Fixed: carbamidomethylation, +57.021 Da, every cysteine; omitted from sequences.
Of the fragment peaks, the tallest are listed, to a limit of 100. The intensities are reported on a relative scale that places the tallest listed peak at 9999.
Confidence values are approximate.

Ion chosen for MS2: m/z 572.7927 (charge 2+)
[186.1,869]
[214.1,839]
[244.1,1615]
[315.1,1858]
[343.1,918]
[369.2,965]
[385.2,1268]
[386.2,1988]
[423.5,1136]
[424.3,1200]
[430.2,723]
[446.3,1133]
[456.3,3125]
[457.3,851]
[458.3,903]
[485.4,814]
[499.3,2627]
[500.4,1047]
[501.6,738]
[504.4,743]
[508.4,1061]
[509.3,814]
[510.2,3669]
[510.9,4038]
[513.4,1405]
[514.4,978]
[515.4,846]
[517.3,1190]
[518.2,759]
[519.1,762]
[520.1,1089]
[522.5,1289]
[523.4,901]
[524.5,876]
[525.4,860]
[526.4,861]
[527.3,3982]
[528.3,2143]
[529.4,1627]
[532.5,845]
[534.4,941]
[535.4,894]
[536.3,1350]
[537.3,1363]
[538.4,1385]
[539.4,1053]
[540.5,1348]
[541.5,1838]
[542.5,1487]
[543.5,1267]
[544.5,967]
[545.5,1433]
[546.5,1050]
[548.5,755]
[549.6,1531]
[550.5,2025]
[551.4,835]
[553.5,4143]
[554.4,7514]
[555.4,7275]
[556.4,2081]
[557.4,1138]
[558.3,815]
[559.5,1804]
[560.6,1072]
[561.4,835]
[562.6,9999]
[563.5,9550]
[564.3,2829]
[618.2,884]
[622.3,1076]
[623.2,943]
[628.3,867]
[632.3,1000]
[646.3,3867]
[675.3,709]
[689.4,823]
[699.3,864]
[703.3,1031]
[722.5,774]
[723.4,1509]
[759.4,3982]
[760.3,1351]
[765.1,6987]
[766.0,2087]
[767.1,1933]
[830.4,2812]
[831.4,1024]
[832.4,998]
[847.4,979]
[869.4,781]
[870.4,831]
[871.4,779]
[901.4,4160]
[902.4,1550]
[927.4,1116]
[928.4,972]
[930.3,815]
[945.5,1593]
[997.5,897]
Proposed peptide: DQAAIEAGIEK
Confidence in the match: very strong
Runners-up: none close
Elemental formula: C48H81N13O19
Monoisotopic mass: 1143.5772 Da
Explained intensity: 19%
Bond coverage: 7 of 10
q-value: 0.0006
Precursor neutral mass: 1143.571 Da
Residues whose order the peaks leave open: D1-Q2, G8-I9, E10-K11
Matched peaks: 901.4 y9; 759.4 y7; 646.3 y6; 830.4 y8; 499.3 b5 or y5-18; 386.2 b4; 315.1 b3; 244.1 b2; 902.4 y9 M+1; 760.3 y7 M+1; 517.3 y5; 446.3 y4; 831.4 y8 M+1; 369.2 b4-17; 628.3 b6; 699.3 b7; 869.4 b9

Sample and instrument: Peptides were produced with trypsin as the protease. Spectra from LTQ Orbitrap Velos. Fragment m/z values are accurate only to about 0.5.